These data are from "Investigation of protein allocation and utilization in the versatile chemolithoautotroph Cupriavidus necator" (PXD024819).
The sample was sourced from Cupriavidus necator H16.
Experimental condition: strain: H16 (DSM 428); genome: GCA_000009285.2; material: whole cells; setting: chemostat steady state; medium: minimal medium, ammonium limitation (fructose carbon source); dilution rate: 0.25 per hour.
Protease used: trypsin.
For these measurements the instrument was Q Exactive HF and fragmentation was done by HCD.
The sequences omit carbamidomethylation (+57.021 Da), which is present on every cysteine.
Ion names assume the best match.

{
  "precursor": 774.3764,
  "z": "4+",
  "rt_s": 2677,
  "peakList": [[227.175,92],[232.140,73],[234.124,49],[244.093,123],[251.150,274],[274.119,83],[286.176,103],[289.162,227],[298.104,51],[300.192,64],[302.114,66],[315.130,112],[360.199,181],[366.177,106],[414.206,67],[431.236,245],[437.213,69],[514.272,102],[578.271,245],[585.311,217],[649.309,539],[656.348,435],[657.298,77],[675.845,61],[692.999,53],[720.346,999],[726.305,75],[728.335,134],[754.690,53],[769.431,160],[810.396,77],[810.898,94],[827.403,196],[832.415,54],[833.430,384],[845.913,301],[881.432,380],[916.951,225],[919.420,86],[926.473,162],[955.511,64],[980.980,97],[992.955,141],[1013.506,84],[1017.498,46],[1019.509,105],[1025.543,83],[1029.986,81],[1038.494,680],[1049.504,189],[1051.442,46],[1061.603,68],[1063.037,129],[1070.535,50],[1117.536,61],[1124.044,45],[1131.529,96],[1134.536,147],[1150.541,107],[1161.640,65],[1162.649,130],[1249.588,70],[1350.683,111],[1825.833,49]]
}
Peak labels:
232.14	y2
244.09	internal-QD
251.15	b2
274.12	internal-DW-28
289.16	y3
300.19	internal-VVT
302.11	internal-DW
315.13	internal-AQD
360.20	y4
366.18	b3
414.21	b8^2
431.24	y5
437.21	b4
514.27	y6-64
578.27	y6
585.31	y7-64
649.31	y7
656.35	y8-64
657.30	b6
675.85	b13^2
720.35	y8
728.34	b7
754.69	b22^3
769.43	y9-64
810.40	b16^2
810.90	b16^2 isotope
827.40	b8
833.43	y9
845.91	b17^2
881.43	b18^2
916.95	b19^2
926.47	b9
955.51	y10-64
980.98	b20^2
1019.51	y10
1025.54	b10
1029.99	b21-17^2
1038.49	b21^2
1070.54	y11-64
1131.53	b22^2
1134.54	y11
1350.68	b13
Matches:
1. LHDAGYAVVVTHSPGN(deam)AAAQDWLAAM(ox)AAGGR	probable
Chemical formula: C134H204N40O43S
Theoretical neutral mass: 3093.4727 Da
Error: +1.2 ppm
Explained intensity: 82%
Cleavages seen: 23 of 30
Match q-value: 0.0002
Measured neutral mass: 3093.476 Da
Order taken from the database: L1-H2, G5-Y6, T11-S13, P14-N16, G30-R31